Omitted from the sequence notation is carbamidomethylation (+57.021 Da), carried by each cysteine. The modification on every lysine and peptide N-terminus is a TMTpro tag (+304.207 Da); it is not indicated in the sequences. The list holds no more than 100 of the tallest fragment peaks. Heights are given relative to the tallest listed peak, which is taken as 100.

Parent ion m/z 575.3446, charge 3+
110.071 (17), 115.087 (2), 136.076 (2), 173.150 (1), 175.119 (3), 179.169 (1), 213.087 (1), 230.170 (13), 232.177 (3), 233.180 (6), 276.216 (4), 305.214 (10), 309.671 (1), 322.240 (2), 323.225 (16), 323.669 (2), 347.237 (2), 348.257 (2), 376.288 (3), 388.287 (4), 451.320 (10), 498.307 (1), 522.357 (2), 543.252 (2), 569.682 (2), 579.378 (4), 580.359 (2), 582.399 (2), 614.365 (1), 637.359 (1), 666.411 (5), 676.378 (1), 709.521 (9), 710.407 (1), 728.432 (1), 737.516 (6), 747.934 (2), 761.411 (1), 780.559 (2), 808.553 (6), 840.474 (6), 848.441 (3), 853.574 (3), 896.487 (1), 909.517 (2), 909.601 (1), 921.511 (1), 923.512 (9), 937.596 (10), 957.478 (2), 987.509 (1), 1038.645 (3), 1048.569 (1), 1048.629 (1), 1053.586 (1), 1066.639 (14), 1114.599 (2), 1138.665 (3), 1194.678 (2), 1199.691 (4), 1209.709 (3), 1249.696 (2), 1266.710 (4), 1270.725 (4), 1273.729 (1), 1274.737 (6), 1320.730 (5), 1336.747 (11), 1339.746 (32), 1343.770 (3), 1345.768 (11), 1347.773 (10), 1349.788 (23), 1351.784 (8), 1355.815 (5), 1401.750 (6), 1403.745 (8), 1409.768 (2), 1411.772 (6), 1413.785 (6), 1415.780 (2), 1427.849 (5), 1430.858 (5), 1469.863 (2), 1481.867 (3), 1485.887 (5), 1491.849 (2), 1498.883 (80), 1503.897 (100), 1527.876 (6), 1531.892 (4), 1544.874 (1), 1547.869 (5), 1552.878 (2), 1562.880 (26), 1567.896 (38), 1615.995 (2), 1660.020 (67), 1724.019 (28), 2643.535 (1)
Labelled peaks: y1 +K 451.320, y2 +A 522.357, y3 +G 579.378, y4 +S 666.411, y6 +SS 840.474, y7 +M(+15.99) 987.509, b1 +K 737.516, b7^2 637.359, y7-64 923.512, b6-64 1138.665, b7-64 1209.709, a1 709.521, precursor 1724.019, whole tag 305.214
Matches:
#1 KM(+15.99)SSSGAK [probable, 90%]
Calculated monoisotopic mass: 1723.0120 Da; Precursor error: -0.0 ppm; Matched intensity: 13%; Backbone bonds with an ion: 6 of 7; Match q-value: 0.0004; Protein match: 2',3'-cyclic-nucleotide 3'-phosphodiesterase (Cnp, P13233); Protein positions: 20-27; Protein's organism: Rattus norvegicus

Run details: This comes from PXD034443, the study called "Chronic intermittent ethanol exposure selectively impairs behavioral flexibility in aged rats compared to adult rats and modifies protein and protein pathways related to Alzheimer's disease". Derived from Rattus norvegicus. Conditions of this sample: material: hippocampus; time: young adult (8 weeks old at start); tmt mix: ethanol gavage and water gavage rats; fraction: 18. Proteins were proteolysed with trypsin. Source instrument: Q Exactive HF.